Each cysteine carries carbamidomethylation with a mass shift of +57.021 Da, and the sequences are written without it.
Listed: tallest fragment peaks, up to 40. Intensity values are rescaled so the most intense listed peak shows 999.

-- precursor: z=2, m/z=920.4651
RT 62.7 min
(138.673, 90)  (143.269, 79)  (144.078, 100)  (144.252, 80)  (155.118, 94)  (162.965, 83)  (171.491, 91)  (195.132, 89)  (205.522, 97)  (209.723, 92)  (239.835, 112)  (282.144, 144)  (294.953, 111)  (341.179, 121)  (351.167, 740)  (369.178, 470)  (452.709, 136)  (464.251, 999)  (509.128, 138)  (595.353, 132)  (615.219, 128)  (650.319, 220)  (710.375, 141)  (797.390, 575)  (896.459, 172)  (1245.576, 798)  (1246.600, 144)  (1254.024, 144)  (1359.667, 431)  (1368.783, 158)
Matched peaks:
y5: 650.319
y7 +VF: 896.459
y10 +DSF: 1245.576
b3 +[Gln->pyro-Glu]-QGL: 282.144
b4 +S: 369.178
b6 +LI: 595.353
b7 +D: 710.375
b8 +S: 797.390
b4-18: 351.167
b5-18: 464.251
b12-17: 1359.667
Assignment: [Gln->pyro-Glu]-QGLSLIDSFVFWETSK
Confidence: high
Molecular formula: C87H126N18O26
Calculated monoisotopic mass: 1838.9091 Da
Bond coverage: 7 of 15
Protein's organism: Homo sapiens
Observed mass: 1838.916 Da
Residues whose order the peaks leave open: Q1-L3, V10-F11, W12-K16

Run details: Sampled organism(s): Homo sapiens. The sample was digested using trypsin. The spectra were recorded with HCD fragmentation.